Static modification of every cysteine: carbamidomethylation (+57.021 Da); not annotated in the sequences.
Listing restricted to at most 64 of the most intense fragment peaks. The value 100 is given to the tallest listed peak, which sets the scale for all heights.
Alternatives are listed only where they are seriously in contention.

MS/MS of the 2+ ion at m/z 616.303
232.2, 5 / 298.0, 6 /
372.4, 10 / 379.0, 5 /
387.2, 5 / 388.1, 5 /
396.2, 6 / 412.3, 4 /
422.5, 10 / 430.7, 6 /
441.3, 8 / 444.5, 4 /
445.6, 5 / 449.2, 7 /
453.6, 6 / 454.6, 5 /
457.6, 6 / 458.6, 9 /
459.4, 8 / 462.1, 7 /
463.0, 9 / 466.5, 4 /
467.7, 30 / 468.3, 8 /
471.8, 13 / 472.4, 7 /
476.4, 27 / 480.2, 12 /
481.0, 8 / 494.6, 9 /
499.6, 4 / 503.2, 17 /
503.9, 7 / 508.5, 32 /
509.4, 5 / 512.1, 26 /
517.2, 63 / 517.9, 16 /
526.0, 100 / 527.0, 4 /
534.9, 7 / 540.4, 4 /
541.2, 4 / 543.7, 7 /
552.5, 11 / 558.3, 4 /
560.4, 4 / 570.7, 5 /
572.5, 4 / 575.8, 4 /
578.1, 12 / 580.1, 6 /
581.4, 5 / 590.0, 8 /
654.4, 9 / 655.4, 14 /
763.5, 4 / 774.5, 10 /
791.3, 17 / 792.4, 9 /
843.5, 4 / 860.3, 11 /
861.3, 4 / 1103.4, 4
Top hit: KSRPANHCVY [0.99]
Bond coverage: 8 of 9
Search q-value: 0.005
Protein match: C4b-binding protein alpha chain (C4BPA, P04003)
Taxon: Homo sapiens
Neutral mass: 1230.591 Da
Order not fixed by the main ion series: P4-A5
Matched peaks:
ion	m/z
b3	372.4
y7 2+	430.7
b8 2+	476.4
y8 2+	508.5
b9 2+	526.0
b5	540.4
y9 2+	552.5
y4	578.1
b6	654.4
b7-NH3	774.5
b7	791.3
b7 isotope	792.4
y7	860.3
y7 isotope	861.3
y9	1103.4

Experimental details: Taxon: Homo sapiens. Sample conditions: material: plasma; extract: pull-down eluate, SDS-PAGE gel band, trypsin and chymotrypsin in-gel digest; fraction: gel spot 14. Cleaved with chymotrypsin. Fragmentation: CID; instrument: LTQ Orbitrap. MS2 resolution: low (0.5 m/z tolerance).